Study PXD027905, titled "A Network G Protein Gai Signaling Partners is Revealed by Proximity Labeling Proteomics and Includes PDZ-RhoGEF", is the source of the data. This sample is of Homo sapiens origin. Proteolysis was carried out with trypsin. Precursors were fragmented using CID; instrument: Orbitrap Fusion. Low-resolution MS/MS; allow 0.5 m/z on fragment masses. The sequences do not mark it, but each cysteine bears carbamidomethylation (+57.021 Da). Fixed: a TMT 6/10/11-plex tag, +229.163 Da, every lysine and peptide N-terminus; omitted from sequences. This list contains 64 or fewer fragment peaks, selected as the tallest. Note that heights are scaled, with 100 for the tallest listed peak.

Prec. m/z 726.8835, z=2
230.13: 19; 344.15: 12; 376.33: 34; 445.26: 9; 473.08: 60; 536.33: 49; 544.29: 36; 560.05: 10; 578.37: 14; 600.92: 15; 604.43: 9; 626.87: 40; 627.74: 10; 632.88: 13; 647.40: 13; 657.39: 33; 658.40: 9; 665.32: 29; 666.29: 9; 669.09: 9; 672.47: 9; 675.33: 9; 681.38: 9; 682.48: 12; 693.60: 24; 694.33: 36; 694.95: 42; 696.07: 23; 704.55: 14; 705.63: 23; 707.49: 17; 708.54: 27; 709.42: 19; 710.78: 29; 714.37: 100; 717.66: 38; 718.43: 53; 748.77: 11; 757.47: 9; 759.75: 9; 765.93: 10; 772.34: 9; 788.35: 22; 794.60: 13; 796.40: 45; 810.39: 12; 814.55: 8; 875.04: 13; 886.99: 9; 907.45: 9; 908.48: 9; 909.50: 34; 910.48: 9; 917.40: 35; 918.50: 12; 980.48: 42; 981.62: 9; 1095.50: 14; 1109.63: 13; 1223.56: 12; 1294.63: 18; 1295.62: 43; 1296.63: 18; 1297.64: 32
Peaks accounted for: y1 at 376.33; y2 at 536.33; y3 at 665.32; y4 at 796.40; y5 at 909.50; y6 at 980.48; y7 at 1109.63; b1 at 344.15; b3 at 544.29; b4 at 657.39; b5 at 788.35; b6 at 917.40; a2 at 445.26; precursor-18^2 at 717.66; b4 13C at 658.40; y3 13C at 666.29; y5 13C at 910.48; b6 13C at 918.50; y6 13C at 981.62
Candidate: NEALMECK, high, 99%
Chemical formula: C55[13C]8H107N13[15N]2O19S2; Error: +0.4 ppm; Matched intensity: 34%; Cleavages seen: 7 of 7; Source protein: PHD finger protein 3 (PHF3, Q92576); Organism: Homo sapiens; Precursor neutral mass: 1451.752 Da; Order not fixed by the main ion series: none